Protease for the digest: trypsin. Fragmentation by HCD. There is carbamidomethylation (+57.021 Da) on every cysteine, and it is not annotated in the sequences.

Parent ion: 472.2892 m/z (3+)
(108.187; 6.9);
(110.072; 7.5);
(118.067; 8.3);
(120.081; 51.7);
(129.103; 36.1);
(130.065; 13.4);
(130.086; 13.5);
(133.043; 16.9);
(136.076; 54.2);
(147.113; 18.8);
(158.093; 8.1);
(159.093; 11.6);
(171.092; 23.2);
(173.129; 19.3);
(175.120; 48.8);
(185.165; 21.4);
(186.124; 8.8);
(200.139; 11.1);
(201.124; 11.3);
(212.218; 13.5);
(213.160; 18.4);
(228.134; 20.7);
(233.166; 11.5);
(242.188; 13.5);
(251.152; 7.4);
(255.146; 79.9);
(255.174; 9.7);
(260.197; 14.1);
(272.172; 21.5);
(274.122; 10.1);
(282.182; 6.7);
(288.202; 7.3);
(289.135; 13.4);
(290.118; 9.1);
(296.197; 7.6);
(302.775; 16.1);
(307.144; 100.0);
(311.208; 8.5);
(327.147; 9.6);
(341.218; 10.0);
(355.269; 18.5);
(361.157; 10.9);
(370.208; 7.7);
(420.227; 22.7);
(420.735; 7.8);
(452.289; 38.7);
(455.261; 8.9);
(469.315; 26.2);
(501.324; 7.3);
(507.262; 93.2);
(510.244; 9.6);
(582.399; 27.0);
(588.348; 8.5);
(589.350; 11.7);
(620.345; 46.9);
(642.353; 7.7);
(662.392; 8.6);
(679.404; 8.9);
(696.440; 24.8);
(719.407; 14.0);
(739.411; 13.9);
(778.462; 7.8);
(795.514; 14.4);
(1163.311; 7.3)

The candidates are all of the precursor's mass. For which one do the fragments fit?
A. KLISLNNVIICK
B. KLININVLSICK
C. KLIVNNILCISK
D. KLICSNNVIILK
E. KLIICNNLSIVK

B fits best. The matched b and y ions number 5 for A, 12 for B, 6 for C, 4 for D and 3 for E.

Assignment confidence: very strong, 99%
Peaks accounted for: y1-H2O = 129.103, y1-NH3 = 130.086, immonium C(cam) = 133.043, y1 = 147.113, b2 = 242.188, y2-H2O = 289.135, y2-NH3 = 290.118, y2 = 307.144, int LIN = 341.218, b3 = 355.269, int SIC = 361.157, y3 = 420.227, b4-NH3 = 452.289, int ININ = 455.261, b4 = 469.315, y4 = 507.262, b5 = 582.399, y5 = 620.345, b6 = 696.440, y6 = 719.407, b7 = 795.514